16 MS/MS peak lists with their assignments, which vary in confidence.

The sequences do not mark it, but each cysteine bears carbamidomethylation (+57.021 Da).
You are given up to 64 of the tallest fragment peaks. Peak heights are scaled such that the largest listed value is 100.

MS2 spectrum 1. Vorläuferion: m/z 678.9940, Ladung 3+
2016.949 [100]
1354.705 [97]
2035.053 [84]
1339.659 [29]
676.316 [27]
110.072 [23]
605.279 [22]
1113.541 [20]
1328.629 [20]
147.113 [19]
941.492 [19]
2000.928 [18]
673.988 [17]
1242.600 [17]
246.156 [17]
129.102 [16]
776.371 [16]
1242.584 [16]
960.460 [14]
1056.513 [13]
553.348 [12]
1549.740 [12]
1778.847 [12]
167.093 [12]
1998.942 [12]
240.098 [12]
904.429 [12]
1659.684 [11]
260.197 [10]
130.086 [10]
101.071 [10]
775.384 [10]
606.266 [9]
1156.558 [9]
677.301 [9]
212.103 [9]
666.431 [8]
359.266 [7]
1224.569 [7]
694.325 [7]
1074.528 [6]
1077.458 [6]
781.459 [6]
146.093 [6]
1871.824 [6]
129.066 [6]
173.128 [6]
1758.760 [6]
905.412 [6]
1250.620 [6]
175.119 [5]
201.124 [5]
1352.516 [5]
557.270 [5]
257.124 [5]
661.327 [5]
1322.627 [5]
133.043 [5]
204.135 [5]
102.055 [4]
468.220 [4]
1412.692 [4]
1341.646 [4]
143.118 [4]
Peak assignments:
147.113,y1 +K
776.371,y6
960.460,y8 +PS
905.412,y16(2+)
129.102,y1-H2O
130.086,y1-NH3
1056.513,y9-NH3
1549.740,y13-NH3
1242.584,b12-NH3
1871.824,b17-NH3
101.071,Imm-Q
110.072,Imm-H
Suggested sequence: KPDGAAQFM[Oxidation]LPSTMHPYK (50%)

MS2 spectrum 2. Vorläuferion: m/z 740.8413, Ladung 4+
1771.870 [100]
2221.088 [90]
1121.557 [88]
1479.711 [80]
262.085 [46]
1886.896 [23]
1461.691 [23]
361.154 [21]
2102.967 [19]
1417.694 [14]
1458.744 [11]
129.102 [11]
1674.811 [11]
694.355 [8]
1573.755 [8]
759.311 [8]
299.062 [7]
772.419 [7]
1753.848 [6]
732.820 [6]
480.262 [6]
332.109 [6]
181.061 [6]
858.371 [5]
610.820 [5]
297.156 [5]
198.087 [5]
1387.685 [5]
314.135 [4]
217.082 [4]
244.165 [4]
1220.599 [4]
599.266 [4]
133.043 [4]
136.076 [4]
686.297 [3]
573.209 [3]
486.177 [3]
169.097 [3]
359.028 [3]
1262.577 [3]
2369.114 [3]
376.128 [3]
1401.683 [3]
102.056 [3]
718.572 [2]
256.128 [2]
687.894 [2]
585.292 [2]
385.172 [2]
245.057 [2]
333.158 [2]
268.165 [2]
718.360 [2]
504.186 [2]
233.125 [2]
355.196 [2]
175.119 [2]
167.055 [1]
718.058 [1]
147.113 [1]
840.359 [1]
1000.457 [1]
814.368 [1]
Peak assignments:
147.113,y1 +K
772.419,y7
694.355,y13(2+)
1458.744,y14 +A
1573.755,y15 +D
1674.811,y16 +T
1771.870,y17 +P
1886.896,y18 +D
2102.967,y20 +SE
376.128,b4
504.186,b6 +GA
759.311,b9 +SPA
858.371,b10 +V
129.102,y1-H2O
1753.848,y17-H2O
198.087,b3-H2O
486.177,b6-H2O
573.209,b7-H2O
840.359,b10-H2O
256.128,internal-ASP
268.165,internal-PAV
314.135,internal-DPT
332.109,internal-SED
355.196,internal-SPAV
385.172,internal-PTDA
599.266,internal-PAVSED
102.056,Imm-E
133.043,Imm-C(cam)
Suggested sequence: GSACGASPAVSEDPTDAPTDSSKPAEEAKK (90%)
Calculated monoisotopic mass: 2959.3353 Da; Bonds covered: 12 of 29; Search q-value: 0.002; Protein's organism: Gallus gallus; Order taken from the database: G1-C4, G5-A6, S7-A9, S11-E12, P18-K23, P24-K29

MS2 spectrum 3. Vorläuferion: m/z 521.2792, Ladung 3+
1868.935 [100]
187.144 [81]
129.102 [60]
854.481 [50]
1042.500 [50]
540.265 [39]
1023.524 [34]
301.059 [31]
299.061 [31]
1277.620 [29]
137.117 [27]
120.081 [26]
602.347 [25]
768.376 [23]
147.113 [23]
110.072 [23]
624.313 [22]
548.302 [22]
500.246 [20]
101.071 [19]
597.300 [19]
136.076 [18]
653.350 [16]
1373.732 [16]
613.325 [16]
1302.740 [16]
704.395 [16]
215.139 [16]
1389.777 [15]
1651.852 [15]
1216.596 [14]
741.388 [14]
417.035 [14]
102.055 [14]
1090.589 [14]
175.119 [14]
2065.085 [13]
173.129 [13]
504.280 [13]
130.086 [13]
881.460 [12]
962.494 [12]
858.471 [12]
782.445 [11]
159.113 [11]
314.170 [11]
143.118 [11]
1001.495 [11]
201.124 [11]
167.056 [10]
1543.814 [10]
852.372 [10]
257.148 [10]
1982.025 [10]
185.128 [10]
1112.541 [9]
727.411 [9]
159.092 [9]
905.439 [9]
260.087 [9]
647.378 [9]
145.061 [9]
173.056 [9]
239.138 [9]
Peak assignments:
147.113,y1 +K
548.302,y5
647.378,y6 +V
962.494,y8 +WE
1090.589,y9 +K
602.347,y10(2+) +I
1302.740,y11 +V
1389.777,y12 +S
173.056,b2 +DG
260.087,b3 +S
129.102,y1-H2O
130.086,y1-NH3
145.061,a2
102.055,Imm-E
159.092,Imm-W
Suggested sequence: DGSVIKWEVESGKK (90%)
Calculated monoisotopic mass: 1560.8148 Da; Bonds covered: 8 of 13; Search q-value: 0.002; Protein's organism: Gallus gallus; Order taken from the database: D1-G2, W7-E8, E10-K13

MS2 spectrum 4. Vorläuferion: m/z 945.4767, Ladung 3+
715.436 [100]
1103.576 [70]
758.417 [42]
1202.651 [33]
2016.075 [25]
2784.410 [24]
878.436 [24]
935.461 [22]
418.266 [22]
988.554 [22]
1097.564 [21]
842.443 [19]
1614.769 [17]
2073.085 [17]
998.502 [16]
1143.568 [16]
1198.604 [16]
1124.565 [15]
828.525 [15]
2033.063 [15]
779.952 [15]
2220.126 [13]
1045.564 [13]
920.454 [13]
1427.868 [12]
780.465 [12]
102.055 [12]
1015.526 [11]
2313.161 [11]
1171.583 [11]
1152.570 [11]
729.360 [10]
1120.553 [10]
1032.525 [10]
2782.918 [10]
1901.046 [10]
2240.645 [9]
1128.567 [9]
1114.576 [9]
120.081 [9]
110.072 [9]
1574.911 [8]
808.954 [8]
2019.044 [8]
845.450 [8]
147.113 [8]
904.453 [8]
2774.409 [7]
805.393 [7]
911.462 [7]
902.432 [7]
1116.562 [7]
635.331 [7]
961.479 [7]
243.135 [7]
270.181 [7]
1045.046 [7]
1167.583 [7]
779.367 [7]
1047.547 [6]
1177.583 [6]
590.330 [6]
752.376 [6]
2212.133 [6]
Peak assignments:
147.113,y1 +K
418.266,y4 +SAL
715.436,y7 +PSI
828.525,y8 +L
988.554,y9 +C
1103.576,y10 +D
1202.651,y11 +V
270.181,b3 +VGL
729.360,b7
842.443,b8 +L
911.462,b9-H2O
998.502,b10-H2O
1097.564,b11-H2O
1198.604,b12-H2O
1614.769,b16-H2O
102.055,Imm-E
Suggested sequence: VGLLDCALSSVTADTEVDCLPSISALK (90%)
Calculated monoisotopic mass: 2833.4089 Da; Bonds covered: 10 of 26; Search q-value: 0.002; Protein's organism: Gallus gallus; Order taken from the database: V1-L3, L4-A7, S9-E16, P21-I23, S24-L26

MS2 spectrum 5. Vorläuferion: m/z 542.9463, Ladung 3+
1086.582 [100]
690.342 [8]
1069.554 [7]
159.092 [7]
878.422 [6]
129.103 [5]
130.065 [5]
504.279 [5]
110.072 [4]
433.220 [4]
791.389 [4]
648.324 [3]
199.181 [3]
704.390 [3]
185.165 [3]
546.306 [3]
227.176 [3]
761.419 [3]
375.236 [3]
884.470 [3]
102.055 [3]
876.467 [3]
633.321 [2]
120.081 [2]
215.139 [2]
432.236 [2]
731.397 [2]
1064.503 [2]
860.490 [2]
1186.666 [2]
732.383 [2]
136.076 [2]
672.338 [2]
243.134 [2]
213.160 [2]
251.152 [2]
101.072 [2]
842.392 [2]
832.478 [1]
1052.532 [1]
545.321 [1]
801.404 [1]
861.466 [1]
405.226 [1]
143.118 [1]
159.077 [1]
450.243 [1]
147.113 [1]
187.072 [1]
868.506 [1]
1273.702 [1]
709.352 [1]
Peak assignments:
375.236,y3 +TVR
504.279,y4 +E
633.321,y5 +E
690.342,y6 +G
791.389,y7 +T
878.422,y8 +S
1064.503,y9 +W
450.243,b4
672.338,y6-H2O
432.236,b4-H2O
433.220,b4-NH3
545.321,b5-H2O
546.306,b5-NH3
731.397,b6-H2O
732.383,b6-NH3
101.072,a1
102.055,Imm-E
110.072,Imm-H
159.092,Imm-W
Suggested sequence: QAIHLWSTGEETVR (99%)
Calculated monoisotopic mass: 1625.8162 Da; Bonds covered: 8 of 13; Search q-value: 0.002; Order taken from the database: Q1-H4, T12-R14

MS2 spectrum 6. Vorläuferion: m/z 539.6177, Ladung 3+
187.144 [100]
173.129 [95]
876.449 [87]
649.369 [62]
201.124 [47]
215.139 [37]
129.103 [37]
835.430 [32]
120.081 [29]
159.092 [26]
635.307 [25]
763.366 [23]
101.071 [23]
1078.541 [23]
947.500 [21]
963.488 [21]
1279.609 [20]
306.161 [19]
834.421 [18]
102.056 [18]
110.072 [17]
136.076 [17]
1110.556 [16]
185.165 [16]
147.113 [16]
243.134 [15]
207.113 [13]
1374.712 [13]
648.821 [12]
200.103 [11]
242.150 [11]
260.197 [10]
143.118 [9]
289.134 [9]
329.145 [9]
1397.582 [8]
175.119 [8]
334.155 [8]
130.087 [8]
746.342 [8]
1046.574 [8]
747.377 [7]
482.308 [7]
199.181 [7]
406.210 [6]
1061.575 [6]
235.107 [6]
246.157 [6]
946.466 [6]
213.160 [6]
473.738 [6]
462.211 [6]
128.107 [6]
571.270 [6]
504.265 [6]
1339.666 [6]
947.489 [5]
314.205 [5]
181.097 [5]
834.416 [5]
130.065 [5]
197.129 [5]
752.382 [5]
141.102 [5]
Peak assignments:
147.113,y1 +K
260.197,y2 +L
834.421,y7
947.500,y8 +L
1046.574,y9 +V
1374.712,y12 +AQE
752.382,y13(2+) +E
243.134,b2 +LE
571.270,b5 +AQE
129.103,y1-H2O
130.087,y1-NH3
215.139,a2
101.071,Imm-Q
102.056,Imm-E
Suggested sequence: LEAQEVLSDEDKLK (90%)
Calculated monoisotopic mass: 1615.8305 Da; Bonds covered: 7 of 13; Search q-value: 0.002; Protein's organism: Gallus gallus; Order taken from the database: A3-E5, S8-K12

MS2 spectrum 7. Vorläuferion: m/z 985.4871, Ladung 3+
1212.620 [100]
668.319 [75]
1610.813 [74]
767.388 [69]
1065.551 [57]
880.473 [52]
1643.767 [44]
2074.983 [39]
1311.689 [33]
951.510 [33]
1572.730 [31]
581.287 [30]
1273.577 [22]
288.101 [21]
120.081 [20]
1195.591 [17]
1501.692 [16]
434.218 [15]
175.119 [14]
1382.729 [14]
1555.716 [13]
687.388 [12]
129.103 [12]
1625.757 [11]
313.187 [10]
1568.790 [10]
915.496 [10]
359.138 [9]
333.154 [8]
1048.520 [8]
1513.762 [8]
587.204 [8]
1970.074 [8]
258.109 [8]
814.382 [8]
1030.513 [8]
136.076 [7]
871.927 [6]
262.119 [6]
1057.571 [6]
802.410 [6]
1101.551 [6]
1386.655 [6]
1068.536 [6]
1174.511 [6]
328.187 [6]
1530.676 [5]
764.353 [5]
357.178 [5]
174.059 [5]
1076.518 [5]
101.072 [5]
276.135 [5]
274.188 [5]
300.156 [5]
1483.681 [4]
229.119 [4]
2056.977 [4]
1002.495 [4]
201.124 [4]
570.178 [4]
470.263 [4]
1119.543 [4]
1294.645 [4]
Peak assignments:
175.119,y1 +R
274.188,y2 +V
434.218,y3 +C
581.287,y4 +F
668.319,y5 +S
767.388,y6 +V
880.473,y7 +L
951.510,y8 +A
1065.551,y9 +N
1212.620,y10 +F
1311.689,y11 +V
1382.729,y12 +A
1568.790,y14 +DA
587.204,b7
1174.511,b12
1273.577,b13 +V
1386.655,b14 +L
1501.692,b15 +D
1572.730,b16 +A
1643.767,b17 +A
871.927,b18(2+) +V
2074.983,b21 +FNA
1048.520,y9-NH3
1195.591,y10-NH3
570.178,b7-NH3
1483.681,b15-H2O
1555.716,b16-NH3
1625.757,b17-H2O
2056.977,b21-H2O
201.124,internal-LD-CO
229.119,internal-LD
258.109,internal-DAA
262.119,internal-FN
276.135,internal-FQ
300.156,internal-LDA
313.187,internal-PSK
328.187,internal-VLD
333.154,internal-FNA
357.178,internal-DAAV
687.388,internal-PSKFQV
101.072,Imm-Q
120.081,Imm-F
Suggested sequence: GDNGGADPSKFQVLDAAVFNALVSFCVR (99%)
Calculated monoisotopic mass: 2953.4392 Da; Bonds covered: 17 of 27; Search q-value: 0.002; Order taken from the database: G1-D7, P8-Q12

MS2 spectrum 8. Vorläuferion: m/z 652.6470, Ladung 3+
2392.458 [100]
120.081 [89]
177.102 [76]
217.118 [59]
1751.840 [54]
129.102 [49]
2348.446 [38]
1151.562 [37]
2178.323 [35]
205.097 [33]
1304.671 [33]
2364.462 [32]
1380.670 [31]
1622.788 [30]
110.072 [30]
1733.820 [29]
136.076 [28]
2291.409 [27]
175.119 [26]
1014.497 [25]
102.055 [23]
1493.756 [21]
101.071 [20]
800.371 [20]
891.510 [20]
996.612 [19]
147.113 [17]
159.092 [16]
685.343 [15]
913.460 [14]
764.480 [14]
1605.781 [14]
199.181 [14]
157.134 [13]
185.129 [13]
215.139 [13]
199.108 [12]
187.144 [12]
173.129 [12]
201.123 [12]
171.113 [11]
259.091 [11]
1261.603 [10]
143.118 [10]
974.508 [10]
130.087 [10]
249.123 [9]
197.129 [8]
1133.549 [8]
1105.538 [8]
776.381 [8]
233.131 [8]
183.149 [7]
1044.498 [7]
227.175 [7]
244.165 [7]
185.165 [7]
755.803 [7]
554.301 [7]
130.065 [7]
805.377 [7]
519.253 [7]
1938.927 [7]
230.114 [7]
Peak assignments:
175.119,y1 +R
554.301,y4 +EHL
685.343,y5 +M
800.371,y6 +D
913.460,y7 +L
1014.497,y8 +T
1151.562,y9 +H
1380.670,y11 +TQ
1493.756,y12 +I
1622.788,y13 +E
1751.840,y14 +E
205.097,b2 +GF
805.377,b7
1133.549,y9-H2O
1261.603,y10-H2O
1605.781,y13-NH3
1733.820,y14-H2O
177.102,a2
187.144,internal-IT-CO
197.129,internal-IT-H2O
215.139,internal-IT
230.114,internal-TQ
259.091,internal-EE
101.071,Imm-Q
102.055,Imm-E
110.072,Imm-H
120.081,Imm-F
Suggested sequence: GFEEITQHTLDMEHLR (99%)
Calculated monoisotopic mass: 1954.9207 Da; Bonds covered: 11 of 15; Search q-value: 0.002; Protein's organism: Gallus gallus; Order taken from the database: G1-F2, T6-Q7, E13-L15

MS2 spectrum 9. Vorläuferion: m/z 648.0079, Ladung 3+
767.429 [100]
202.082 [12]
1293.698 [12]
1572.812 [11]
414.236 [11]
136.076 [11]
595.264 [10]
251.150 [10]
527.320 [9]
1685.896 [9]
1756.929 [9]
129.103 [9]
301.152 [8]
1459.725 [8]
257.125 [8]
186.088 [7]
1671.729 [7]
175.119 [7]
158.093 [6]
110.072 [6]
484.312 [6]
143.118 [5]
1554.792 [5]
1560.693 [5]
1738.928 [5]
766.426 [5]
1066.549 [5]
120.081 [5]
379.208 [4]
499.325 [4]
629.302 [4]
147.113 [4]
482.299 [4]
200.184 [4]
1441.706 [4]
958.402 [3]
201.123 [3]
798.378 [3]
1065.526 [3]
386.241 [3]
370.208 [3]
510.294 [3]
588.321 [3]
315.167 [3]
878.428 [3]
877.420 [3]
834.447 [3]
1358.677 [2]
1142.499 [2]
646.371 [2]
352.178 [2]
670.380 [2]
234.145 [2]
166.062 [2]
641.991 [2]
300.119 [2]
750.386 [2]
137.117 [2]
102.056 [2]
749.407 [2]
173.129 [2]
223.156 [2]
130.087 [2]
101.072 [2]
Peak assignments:
175.119,y1 +R
588.321,y5
352.178,y6(2+) +D
1358.677,y12
1459.725,y13 +T
1572.812,y14 +L
1685.896,y15 +L
1756.929,y16 +A
186.088,b2 +NA
257.125,b3 +A
370.208,b4 +L
1441.706,y13-H2O
1554.792,y14-H2O
834.447,y15-H2O(2+)
1738.928,y16-H2O
158.093,a2
102.056,Imm-E
Suggested sequence: NAALLTAEALRDDGAERR (90%)
Calculated monoisotopic mass: 1941.0028 Da; Bonds covered: 8 of 17; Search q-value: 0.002; Protein's organism: Gallus gallus; Order taken from the database: N1-A2, A7-D12, G14-R17

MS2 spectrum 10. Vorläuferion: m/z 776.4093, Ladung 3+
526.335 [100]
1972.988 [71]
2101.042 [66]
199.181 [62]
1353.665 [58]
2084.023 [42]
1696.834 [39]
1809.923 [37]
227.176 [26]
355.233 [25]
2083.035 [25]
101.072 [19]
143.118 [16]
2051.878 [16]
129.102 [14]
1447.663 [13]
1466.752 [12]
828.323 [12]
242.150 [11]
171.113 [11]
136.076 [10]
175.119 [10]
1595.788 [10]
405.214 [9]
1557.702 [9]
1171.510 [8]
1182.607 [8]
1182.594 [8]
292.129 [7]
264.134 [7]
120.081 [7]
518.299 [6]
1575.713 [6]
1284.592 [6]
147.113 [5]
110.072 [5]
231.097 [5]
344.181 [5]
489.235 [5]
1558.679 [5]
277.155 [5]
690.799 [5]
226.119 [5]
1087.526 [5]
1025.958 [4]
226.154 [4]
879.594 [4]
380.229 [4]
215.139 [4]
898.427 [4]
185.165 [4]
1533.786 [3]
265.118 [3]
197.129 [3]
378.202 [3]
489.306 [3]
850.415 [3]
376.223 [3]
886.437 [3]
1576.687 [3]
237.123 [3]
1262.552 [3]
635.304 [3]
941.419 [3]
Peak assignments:
147.113,y1 +K
526.335,y5
1353.665,y12
1466.752,y13 +L
1595.788,y14 +E
1696.834,y15 +T
1809.923,y16 +L
1972.988,y17 +Y
2101.042,y18 +Q
227.176,b2 +II
355.233,b3 +Q
518.299,b4 +Y
129.102,y1-H2O
2083.035,y18-H2O
2084.023,y18-NH3
199.181,a2
197.129,internal-LT-H2O
215.139,internal-LT
226.154,internal-PK
231.097,internal-TE
242.150,internal-IQ
264.134,internal-QY-CO
277.155,internal-YL
292.129,internal-QY
344.181,internal-LTE
378.202,internal-YLT
380.229,internal-PGPK
405.214,internal-IQY
101.072,Imm-Q
136.076,Imm-Y
Suggested sequence: IIQYLTELPENKEDDPGPKK (90%)
Calculated monoisotopic mass: 2326.2056 Da; Bonds covered: 9 of 19; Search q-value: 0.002; Protein's organism: Gallus gallus; Order taken from the database: P9-D15, P16-K19

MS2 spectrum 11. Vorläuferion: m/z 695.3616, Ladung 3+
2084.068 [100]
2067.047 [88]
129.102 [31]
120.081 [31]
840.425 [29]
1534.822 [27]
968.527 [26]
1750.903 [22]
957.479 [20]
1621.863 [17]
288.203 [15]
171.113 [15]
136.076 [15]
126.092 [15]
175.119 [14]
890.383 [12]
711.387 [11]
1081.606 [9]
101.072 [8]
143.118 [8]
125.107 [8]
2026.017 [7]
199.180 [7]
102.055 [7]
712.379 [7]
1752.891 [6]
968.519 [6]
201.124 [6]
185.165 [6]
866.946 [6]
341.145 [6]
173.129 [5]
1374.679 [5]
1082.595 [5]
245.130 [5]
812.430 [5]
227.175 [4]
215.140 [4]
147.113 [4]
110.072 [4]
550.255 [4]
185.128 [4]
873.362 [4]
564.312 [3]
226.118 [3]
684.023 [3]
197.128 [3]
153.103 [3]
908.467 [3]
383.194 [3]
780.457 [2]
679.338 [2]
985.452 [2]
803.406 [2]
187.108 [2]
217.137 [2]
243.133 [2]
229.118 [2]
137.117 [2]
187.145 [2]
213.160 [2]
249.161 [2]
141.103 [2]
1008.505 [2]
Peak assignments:
175.119,y1 +R
288.203,y2 +L
564.312,y4 +FE
711.387,y5 +F
840.425,y6 +E
968.519,y7 +K
1081.606,y8 +L
1534.822,y12
1621.863,y13 +S
1750.903,y14 +E
957.479,y15(2+) +Y
171.113,b1 +[Acetyl]-K
550.255,b4 +YES
890.383,b7 +PQD
866.946,y14-H2O(2+)
873.362,b7-NH3
985.452,b8-H2O
143.118,a1
2084.068,precursor
341.145,internal-PQD
101.072,Imm-Q
102.055,Imm-E
120.081,Imm-F
136.076,Imm-Y
Suggested sequence: [Acetyl]-KYESPQDILKEFFELR (98%)
Calculated monoisotopic mass: 2083.0626 Da; Bonds covered: 12 of 15; Protein's organism: Gallus gallus; Order taken from the database: P5-D7, F13-E14

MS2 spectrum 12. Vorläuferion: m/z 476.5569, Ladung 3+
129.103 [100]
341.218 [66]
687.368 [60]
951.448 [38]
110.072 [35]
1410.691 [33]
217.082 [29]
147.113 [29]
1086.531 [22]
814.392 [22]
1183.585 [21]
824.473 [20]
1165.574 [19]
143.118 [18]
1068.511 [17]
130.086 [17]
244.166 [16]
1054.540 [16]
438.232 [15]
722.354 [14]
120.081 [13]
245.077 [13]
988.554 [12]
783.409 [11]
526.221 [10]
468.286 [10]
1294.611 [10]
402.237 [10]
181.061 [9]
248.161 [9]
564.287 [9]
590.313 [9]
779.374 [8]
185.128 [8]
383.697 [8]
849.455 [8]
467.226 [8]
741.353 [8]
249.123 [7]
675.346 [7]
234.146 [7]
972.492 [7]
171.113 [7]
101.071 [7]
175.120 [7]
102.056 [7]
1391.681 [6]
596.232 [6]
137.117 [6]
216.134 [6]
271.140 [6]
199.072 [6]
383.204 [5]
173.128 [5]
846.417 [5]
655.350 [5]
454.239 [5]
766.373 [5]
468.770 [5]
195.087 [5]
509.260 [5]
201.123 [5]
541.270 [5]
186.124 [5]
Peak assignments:
147.113,y1 +K
541.270,y4 +HEQ
271.140,y4(2+)
779.374,y6 +TH
454.239,y7(2+) +K
1054.540,y8 +F
1183.585,y9 +E
245.077,b2 +DE
129.103,y1-H2O
130.086,y1-NH3
1165.574,y9-H2O
1294.611,y10-H2O
217.082,a2
101.071,Imm-Q
102.056,Imm-E
110.072,Imm-H
120.081,Imm-F
Suggested sequence: DEEFKTHHEQK (95%)
Calculated monoisotopic mass: 1426.6477 Da; Bonds covered: 6 of 10; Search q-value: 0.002; Protein's organism: Gallus gallus; Order taken from the database: D1-E2, T6-H7, H8-Q10

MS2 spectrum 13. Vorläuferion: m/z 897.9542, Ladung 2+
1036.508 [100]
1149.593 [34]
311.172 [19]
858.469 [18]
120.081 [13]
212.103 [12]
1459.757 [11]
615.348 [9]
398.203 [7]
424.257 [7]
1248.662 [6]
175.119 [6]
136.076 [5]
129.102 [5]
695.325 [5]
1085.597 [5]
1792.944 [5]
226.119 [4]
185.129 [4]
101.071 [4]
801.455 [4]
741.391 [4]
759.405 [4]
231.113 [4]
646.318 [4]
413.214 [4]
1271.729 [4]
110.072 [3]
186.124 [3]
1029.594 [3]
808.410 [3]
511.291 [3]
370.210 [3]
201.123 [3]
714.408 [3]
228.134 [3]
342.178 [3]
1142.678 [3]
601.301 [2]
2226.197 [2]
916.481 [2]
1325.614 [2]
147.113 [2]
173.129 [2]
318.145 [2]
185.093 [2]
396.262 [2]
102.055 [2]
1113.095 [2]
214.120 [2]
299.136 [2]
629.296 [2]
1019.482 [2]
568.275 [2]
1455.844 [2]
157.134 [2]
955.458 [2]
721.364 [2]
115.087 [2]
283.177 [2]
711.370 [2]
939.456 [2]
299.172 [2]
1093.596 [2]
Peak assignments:
175.119,y1 +R
695.325,y5
808.410,y6 +I
939.456,y7 +M
1036.508,y8 +P
1149.593,y9 +L
1248.662,y10 +V
1459.757,y12 +PN
646.318,b6
759.405,b7 +L
1019.482,y8-NH3
231.113,b2-H2O
318.145,b3-H2O
629.296,b6-NH3
741.391,b7-H2O
185.093,internal-SP
186.124,internal-NV-CO
212.103,internal-PN
214.120,internal-NV
228.134,internal-IN
299.136,internal-SPN
311.172,internal-PNV
398.203,internal-SPNV
424.257,internal-PNVL
101.071,Imm-Q
120.081,Imm-F
Suggested sequence: FTSPNVLPMINFMQR (99%)
Calculated monoisotopic mass: 1793.8957 Da; Bonds covered: 8 of 14; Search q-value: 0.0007; Order taken from the database: F1-S3, P4-N5, N11-Q14

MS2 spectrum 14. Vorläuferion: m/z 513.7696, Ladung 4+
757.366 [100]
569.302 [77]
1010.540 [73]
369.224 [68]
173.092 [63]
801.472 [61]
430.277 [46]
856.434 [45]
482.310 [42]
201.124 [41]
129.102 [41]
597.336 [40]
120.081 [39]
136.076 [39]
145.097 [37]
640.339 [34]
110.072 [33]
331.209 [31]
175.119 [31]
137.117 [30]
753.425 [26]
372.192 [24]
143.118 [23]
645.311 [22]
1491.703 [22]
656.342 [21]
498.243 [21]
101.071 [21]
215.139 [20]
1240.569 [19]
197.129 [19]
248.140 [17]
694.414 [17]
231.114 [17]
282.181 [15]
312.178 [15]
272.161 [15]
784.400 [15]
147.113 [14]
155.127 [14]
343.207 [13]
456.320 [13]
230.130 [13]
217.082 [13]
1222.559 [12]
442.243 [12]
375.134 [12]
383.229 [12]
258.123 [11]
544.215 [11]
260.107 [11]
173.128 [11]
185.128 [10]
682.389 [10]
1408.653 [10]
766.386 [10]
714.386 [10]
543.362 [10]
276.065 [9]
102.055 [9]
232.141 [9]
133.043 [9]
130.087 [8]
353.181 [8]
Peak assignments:
175.119,y1 +R
232.141,y2 +G
331.209,y3 +V
430.277,y4 +V
543.362,y5 +I
1240.569,b12
1408.653,b14 +PA
1222.559,b12-H2O
1491.703,b15-H2O
102.055,Imm-E
110.072,Imm-H
120.081,Imm-F
Suggested sequence: TKGHFSTGHAESPATIVVGR (90%)
Calculated monoisotopic mass: 2051.0548 Da; Bonds covered: 7 of 19; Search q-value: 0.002; Protein's organism: Gallus gallus; Order taken from the database: T1-S12, P13-A14

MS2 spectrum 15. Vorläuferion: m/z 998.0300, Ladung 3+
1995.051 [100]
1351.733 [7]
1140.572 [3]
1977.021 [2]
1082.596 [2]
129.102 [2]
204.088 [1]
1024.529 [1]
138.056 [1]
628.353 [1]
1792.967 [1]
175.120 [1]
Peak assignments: none made
Suggested sequence: unassigned

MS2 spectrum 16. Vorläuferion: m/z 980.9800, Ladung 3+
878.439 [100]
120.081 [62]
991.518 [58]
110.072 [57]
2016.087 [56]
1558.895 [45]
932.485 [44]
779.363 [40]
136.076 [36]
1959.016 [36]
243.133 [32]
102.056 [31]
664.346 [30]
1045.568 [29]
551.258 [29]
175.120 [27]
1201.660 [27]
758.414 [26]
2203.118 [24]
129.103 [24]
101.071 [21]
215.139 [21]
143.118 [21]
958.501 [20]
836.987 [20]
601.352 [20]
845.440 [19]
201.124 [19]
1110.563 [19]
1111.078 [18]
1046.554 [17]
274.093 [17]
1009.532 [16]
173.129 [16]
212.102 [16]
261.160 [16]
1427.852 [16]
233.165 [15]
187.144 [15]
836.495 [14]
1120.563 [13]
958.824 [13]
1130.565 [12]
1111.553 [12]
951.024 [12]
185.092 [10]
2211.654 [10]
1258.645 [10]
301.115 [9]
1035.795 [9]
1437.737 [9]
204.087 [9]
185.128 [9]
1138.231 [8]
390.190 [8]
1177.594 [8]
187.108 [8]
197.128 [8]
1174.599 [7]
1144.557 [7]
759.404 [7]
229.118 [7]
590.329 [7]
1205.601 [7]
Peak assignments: none made
Suggested sequence: unidentified

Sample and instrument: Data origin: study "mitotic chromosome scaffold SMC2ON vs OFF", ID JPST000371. The sample analysed here came from Gallus gallus. Mitotic chromosome scaffolds isolated from SILAC-labelled cells with SMC2 on or off, mixed, digested and analysed by LC-MS/MS with HCD on an LTQ Orbitrap Velos. Peptides were generated by digestion with trypsin. Instrument: LTQ Orbitrap Velos.